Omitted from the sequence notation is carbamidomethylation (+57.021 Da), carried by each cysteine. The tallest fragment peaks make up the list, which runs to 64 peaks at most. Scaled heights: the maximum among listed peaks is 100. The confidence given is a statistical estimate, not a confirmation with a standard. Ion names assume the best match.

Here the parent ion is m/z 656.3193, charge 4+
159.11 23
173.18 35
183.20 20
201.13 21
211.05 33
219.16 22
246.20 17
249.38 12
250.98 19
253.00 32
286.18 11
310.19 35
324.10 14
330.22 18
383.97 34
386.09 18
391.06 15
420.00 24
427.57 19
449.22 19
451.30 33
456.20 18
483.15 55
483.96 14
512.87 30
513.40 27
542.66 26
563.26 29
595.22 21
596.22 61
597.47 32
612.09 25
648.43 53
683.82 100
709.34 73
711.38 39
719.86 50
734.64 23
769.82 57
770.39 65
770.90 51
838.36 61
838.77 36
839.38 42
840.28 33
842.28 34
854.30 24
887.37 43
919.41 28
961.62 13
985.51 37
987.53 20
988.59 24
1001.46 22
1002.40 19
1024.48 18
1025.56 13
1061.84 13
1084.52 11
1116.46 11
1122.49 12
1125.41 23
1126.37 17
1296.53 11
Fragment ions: {"310.19": "y(2)", "887.37": "y(7)", "1024.48": "y(8)", "1125.41": "y(9)", "563.26": "y(9)++", "648.43": "y(11)++", "683.82": "y(12)++", "456.20": "y(12)+++", "769.82": "y(14)++", "253.00": "b(2)", "383.97": "b(3)", "483.15": "b(4)", "596.22": "b(5)", "709.34": "b(6)", "838.36": "b(7)", "420.00": "b(7)++", "985.51": "b(8)", "1084.52": "b(9)", "542.66": "b(9)++", "483.96": "b(4) isotope", "1025.56": "y(8) isotope", "1126.37": "y(9) isotope"}
ID: DHMVLLEFVTAAGITHGM[+31.9898]DELYK
How sure: 85%
Calculated mass: 2621.2506 Da
Precursor error: -0.9 ppm
Share of listed intensity explained: 44%
Bonds covered: 14 of 22
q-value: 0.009
From protein: Green fluorescent protein (GFP, P42212)
Taxon: Aequorea victoria

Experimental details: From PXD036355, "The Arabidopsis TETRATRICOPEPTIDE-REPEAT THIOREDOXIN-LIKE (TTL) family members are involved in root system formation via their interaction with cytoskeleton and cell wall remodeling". Biological source: Arabidopsis thaliana. The sample: material: seedlings (2-week-old); extract: anti-GFP immunoprecipitate. For digestion, trypsin was used. These spectra were measured on Orbitrap Fusion. Fragment m/z values are accurate only to about 0.5.